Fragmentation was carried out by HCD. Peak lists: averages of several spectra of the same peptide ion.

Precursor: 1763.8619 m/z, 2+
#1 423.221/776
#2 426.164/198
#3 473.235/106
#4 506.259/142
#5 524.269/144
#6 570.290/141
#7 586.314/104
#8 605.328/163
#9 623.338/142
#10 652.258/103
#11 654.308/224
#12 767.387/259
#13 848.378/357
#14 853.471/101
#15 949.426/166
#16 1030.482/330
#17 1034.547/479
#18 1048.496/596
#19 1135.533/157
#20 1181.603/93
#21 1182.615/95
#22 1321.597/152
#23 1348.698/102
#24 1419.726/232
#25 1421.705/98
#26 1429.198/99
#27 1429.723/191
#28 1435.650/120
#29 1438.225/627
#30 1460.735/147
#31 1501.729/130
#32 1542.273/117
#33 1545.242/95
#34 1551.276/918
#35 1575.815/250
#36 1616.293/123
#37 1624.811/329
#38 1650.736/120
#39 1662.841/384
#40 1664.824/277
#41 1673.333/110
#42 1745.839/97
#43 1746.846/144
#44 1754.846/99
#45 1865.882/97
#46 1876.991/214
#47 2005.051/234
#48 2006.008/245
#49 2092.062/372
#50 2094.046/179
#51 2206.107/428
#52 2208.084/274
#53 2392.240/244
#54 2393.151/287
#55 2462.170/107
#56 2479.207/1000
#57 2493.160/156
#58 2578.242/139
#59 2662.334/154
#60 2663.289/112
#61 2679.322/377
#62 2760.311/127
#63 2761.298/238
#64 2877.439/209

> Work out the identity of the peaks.
m/z 654.308: y6
m/z 767.387: y7 +L
m/z 1034.547: y10 +PAV
m/z 1181.603: y11 +F
m/z 1419.726: y13 +HT
m/z 1575.815: y15 +GV
m/z 1662.841: y16 +S
m/z 1876.991: y18 +LT
m/z 2005.051: y20 +GA
m/z 2092.062: y21 +S
m/z 2206.107: y22 +N
m/z 2479.207: y24 +SW
m/z 2679.322: y26 +TV
m/z 1438.225: y28++ +PV
m/z 1551.276: y30++ +PE
m/z 1624.811: y31++ +F
m/z 426.164: b3 +DYF
m/z 652.258: b5 +PE
m/z 848.378: b7 +PV
m/z 949.426: b8 +T
m/z 1048.496: b9 +V
m/z 1135.533: b10 +S
m/z 1321.597: b11 +W
m/z 1435.650: b12 +N
m/z 1650.736: b15 +SGA
m/z 2493.160: b23
m/z 2760.311: b26 +PAV
m/z 1673.333: b32++
m/z 2462.170: y24-NH3
m/z 2662.334: y26-NH3
m/z 1429.723: y28-NH3++
m/z 1542.273: y30-H2O++
m/z 1616.293: y31-NH3++
m/z 1030.482: b9-H2O
m/z 1664.824: b32-NH3++
m/z 1754.846: precursor-H2O++
m/z 423.221: PEPV internal
m/z 524.269: PEPVT internal
m/z 623.338: PEPVTV internal
m/z 1182.615: y11 iso1
m/z 2761.298: b26 iso1

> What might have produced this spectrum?
DYFPEPVTVSWNSGALTSGVHTFPAVLQSSGLY
Estimated probability: 0.99

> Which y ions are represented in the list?
y6, y7, y10, y11, y13, y15, y16, y18, y20, y21, y22, y24, y26, y28, y30 and y31.

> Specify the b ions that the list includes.
b3, b5, b7, b8, b9, b10, b11, b12, b15, b23, b26 and b32.